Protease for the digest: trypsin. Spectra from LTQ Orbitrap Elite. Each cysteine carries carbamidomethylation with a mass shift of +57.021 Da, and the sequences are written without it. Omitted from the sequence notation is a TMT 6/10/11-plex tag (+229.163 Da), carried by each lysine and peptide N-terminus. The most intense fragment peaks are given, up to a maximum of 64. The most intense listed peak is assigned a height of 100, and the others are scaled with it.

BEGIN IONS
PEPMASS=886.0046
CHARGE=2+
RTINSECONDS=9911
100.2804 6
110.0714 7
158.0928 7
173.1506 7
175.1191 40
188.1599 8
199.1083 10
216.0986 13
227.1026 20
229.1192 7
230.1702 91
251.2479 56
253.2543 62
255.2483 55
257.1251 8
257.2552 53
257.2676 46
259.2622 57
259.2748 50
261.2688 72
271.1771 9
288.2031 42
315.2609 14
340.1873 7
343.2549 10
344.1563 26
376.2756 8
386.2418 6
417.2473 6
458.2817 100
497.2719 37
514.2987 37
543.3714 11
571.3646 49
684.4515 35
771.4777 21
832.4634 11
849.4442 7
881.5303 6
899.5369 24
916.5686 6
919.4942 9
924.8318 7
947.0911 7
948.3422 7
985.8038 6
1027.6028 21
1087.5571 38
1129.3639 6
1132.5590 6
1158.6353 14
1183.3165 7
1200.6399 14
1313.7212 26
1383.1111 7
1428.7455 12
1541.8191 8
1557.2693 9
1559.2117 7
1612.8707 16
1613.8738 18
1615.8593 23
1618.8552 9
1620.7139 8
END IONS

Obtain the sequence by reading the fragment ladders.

Neutral precursor mass: 1769.995 Da, from m/z 886.0046 at charge 2+.

The y ions, taken from the C-terminus, build up from water plus a proton (19.018):
y1 175.1191: +156.1013 = R
y2 288.2031: +113.0840 = L/I
y3 417.2473: +129.0442 = E
y4 514.2987: +97.0514 = P
y 1087.5571: +573.2584 = an unassigned stretch
y 1200.6399: +113.0828 = L/I
y 1313.7212: +113.0813 = L/I
y 1428.7455: +115.0243 = D
Delta (MH+ - last y): 342.26 = L/I with the terminal +229.16

b series from the N-terminal end, starting value H+ (1.007):
b1 343.2549: +342.2476 = L/I with the terminal +229.16
b2 458.2817: +115.0268 = D
b3 571.3646: +113.0829 = L/I
b4 684.4515: +113.0869 = L/I
b5 771.4777: +87.0262 = S
b6 899.5369: +128.0592 = Q
b7 1027.6028: +128.0659 = Q
b8 1158.6353: +131.0325 = M

Joining the ladders at b 1158.6353 and y 514.2987: 99.08 = V

Result: LDLISQQMVPELR, 1769.991 Da (calculated). The ladders do not distinguish L from I.

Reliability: very strong, 99%
Annotation: y1-NH3 at 158.0928, y1 at 175.1191, PE-CO internal at 199.1083, SQ internal at 216.0986, PE internal at 227.1026, DL internal at 229.1192, intact tag at 230.1702, QQ internal at 257.1251, y2-NH3 at 271.1771, y2 at 288.2031, a1 at 315.2609, PEL internal at 340.1873, b1 at 343.2549, SQQ internal at 344.1563, y3 at 417.2473, b2 at 458.2817, y4-NH3 at 497.2719, y4 at 514.2987, a3 at 543.3714, b3 at 571.3646, b4 at 684.4515, b5 at 771.4777, b6-H2O at 881.5303, b6 at 899.5369, b7 at 1027.6028, y9 at 1087.5571, b8 at 1158.6353, y10 at 1200.6399, y11 at 1313.7212, y12 at 1428.7455